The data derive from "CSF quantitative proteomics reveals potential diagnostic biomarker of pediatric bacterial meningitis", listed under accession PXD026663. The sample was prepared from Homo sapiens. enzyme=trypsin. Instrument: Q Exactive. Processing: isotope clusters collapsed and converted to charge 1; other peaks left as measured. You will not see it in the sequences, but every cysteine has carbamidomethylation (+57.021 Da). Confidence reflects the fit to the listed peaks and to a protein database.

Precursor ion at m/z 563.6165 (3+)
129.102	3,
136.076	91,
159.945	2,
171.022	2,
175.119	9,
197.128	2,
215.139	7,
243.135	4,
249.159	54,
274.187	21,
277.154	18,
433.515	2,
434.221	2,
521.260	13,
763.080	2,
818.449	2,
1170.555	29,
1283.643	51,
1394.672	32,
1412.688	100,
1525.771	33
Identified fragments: y1 (175.119) | y2 (274.187) | y9^2+ (521.260) | y10 (1170.555) | y11 (1283.643) | y12 (1412.688) | y13 (1525.771) | b2 (277.154) | y12-18 (1394.672) | a2 (249.159) | int LE-28 (215.139) | int LE (243.135) | Y immonium (136.076)
What it could be:
1) YLELESSGHRNEVR: firm, 99%
PTMs: none
Theoretical neutral mass: 1687.8278 Da
Intensity explained: 97%
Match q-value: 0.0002
Measured neutral mass: 1687.828 Da
Residues whose order the peaks leave open: S6-E12